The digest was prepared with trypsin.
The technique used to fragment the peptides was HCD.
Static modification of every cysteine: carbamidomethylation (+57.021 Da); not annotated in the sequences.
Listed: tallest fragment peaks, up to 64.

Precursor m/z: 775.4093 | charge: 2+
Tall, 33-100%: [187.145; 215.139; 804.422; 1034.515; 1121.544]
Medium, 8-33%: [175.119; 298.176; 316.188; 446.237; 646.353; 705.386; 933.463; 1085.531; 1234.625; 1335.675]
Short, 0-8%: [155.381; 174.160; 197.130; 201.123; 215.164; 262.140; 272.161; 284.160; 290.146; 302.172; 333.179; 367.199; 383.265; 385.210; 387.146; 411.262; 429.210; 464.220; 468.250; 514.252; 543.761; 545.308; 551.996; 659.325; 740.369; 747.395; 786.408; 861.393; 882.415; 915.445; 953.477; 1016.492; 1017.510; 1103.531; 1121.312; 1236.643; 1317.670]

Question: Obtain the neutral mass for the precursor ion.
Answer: 1548.804 Da = 2 × (m/z − 1.00728).

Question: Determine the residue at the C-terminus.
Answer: Arginine, symbol R.

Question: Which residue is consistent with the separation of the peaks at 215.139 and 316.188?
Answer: The residue matching the gap of 101.049 is threonine (T), residue mass 101.048.

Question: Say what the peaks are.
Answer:
- y1+ +R, 175.119
- y2+ +D, 290.146
- y4+ +GV, 446.237
- y5+ +V, 545.308
- y6+ +T, 646.353
- y7+ +T, 747.395
- y8+ +G, 804.422
- y9+ +E, 933.463
- y10+ +T, 1034.515
- y11+ +S, 1121.544
- y12+ +L, 1234.625
- y13+ +T, 1335.675
- b2+ +TI, 215.139
- b3+ +T, 316.188
- y4-NH3+, 429.210
- y8-H2O+, 786.408
- y11-H2O+, 1103.531
- y13-H2O+, 1317.670
- b2-H2O+, 197.130
- b3-H2O+, 298.176
- b4-H2O+, 411.262
- a2+, 187.145
- internal LS, 201.123
- internal TLS-H2O, 284.160
- internal TLS, 302.172

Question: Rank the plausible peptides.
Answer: TITLSTEGTTVGVDR - firm

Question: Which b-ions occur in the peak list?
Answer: b2 and b3.

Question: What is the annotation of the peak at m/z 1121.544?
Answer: The ion at m/z 1121.544 is y11+, corresponding to the last 11 residues (STEGTTVGVDR), charge 1+.

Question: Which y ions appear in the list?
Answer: y1, y2, y4, y5, y6, y7, y8, y9, y10, y11, y12 and y13.

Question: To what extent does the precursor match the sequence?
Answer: The m/z should be 775.4070 in theory, so the error is +2.9 ppm.